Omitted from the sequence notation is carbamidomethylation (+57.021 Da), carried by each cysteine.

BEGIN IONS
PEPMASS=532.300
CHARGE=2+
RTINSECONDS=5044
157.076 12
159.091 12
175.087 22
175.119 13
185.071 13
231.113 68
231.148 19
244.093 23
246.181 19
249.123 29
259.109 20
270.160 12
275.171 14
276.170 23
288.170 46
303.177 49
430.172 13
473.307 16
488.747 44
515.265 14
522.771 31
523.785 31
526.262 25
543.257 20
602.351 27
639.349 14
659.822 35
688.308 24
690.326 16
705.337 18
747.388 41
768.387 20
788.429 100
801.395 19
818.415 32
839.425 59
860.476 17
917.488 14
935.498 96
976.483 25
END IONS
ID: KFWENLVK, 0.99
Mods: none
Molecular formula: C52H78N12O12
Matched intensity: 41%
Bonds covered: 7 of 7
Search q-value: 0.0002
Observed mass: 1062.585 Da
Order taken from the database: none
Interpreted peaks: 159.091 is imm(W); 246.181 is y2; 276.170 is b2; 430.172 is internal-WEN; 473.307 is y4; 523.785 is p-NH3²⁺; 543.257 is internal-WENL; 602.351 is y5; 688.308 is b5-NH3; 705.337 is b5; 788.429 is y6; 801.395 is b6-NH3; 818.415 is b6; 917.488 is b7; 935.498 is y7
Likely interfering peptide: EFGGEVHAEISYTR, charge 3, m/z 532.25; its peaks: 175.119 is y1; 526.262 is y4; 639.349 is y5; 768.387 is y6; 839.425 is y7; 976.483 is y8

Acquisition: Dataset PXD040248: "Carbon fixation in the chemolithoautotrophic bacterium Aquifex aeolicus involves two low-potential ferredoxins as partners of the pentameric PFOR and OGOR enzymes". Organism of origin: Aquifex aeolicus. Recorded for this sample: strain: VF5; material: cells; medium: SME mineral medium with H2/CO2 and thiosulfate; time: late exponential phase; extract: soluble fraction. Cleaved with trypsin. Data were collected with HCD fragmentation on Q Exactive.